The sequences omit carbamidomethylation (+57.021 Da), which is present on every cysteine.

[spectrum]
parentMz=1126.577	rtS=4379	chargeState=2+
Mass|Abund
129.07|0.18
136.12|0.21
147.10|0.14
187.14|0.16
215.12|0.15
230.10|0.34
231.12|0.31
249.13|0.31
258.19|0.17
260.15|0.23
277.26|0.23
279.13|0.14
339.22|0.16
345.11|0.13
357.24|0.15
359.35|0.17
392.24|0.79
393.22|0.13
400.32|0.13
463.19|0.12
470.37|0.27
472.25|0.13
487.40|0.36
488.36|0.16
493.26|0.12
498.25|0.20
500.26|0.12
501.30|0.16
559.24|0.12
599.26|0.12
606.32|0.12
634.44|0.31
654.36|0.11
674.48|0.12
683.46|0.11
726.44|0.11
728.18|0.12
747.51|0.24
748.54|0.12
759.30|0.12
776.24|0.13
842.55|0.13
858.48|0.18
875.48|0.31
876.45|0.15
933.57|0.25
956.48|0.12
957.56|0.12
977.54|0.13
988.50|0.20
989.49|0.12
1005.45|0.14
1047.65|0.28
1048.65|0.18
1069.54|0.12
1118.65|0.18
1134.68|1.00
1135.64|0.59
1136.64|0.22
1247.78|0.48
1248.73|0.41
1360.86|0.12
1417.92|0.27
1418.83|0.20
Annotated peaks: 129.07 -> y1-H2O, 136.12 -> imm(Y), 147.10 -> y1, 249.13 -> a2, 260.15 -> y2 or b2-NH3, 277.26 -> b2, 359.35 -> y3, 392.24 -> b3, 393.22 -> b3 13C, 470.37 -> y4-NH3, 487.40 -> y4, 488.36 -> y4 13C, 606.32 -> b5, 634.44 -> y5, 747.51 -> y6, 748.54 -> y6 13C, 875.48 -> b8-NH3, 933.57 -> y8, 977.54 -> a9, 988.50 -> b9-NH3, 989.49 -> b9-NH3 13C, 1005.45 -> b9, 1047.65 -> y9, 1048.65 -> y9 13C, 1118.65 -> b10, 1134.68 -> y10, 1135.64 -> y10 13C, 1247.78 -> y11, 1248.73 -> y11 13C, 1360.86 -> y12, 1417.92 -> y13, 1418.83 -> y13 13C
Top hit: IYDVDNDGLISNGELFQVLK (confidence 99%)
Elemental formula: C101H158N24O34
Share of listed intensity explained: 65%
Bonds covered: 14 of 19
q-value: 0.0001
From protein: EF-hand domain-containing protein (A0A913XNE5)
Protein's organism: Exaiptasia diaphana
Precursor neutral mass: 2251.139 Da

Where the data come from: Sample from Exaiptasia diaphana. Experimental condition: material: host tissue fraction (symbionts removed). Digestion of the proteins employed trypsin. Note that the data were acquired on Orbitrap Fusion Lumos with HCD fragmentation. Expect fragment mass errors of up to 0.5 m/z.